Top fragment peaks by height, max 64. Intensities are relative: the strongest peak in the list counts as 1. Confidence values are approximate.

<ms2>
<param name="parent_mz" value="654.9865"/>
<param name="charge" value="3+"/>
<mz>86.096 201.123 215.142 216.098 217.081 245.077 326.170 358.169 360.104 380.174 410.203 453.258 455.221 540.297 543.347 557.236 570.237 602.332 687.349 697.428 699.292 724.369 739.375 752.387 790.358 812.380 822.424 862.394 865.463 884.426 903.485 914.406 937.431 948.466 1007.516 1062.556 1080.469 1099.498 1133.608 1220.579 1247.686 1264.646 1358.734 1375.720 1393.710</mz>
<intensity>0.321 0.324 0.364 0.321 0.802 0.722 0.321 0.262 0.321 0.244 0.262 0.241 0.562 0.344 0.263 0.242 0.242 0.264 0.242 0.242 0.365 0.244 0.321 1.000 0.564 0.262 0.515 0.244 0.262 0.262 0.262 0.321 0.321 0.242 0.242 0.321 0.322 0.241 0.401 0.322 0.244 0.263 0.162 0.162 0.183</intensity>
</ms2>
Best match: DEDPLELANTLYNNTIK (90%)
Chemical formula: C85H135N21O32
Mass error: -10.4 ppm
Cleavages seen: 7 of 16
From protein: Deoxyribonuclease TATDN1 (TATDN1, Q6P1N9)
Observed mass: 1961.938 Da
Peak assignments: 86.096 [imm. L/I], 217.081 [a2], 245.077 [b2], 326.170 [internal DPL], 360.104 [b3], 570.237 [b5], 699.292 [b6], 752.387 [y6], 812.380 [b7], 865.463 [y7], 1062.556 [y9-H2O], 1080.469 [b10-H2O], 1133.608 [y10-H2O], 1247.686 [y11-NH3], 1375.720 [y12-H2O], 1393.710 [y12]

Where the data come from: The sample material stems from Homo sapiens. Sample details: material: induced pluripotent stem cells; strain: 32R1-P32. Digestion of the proteins employed trypsin. The peptides were measured on TripleTOF 5600.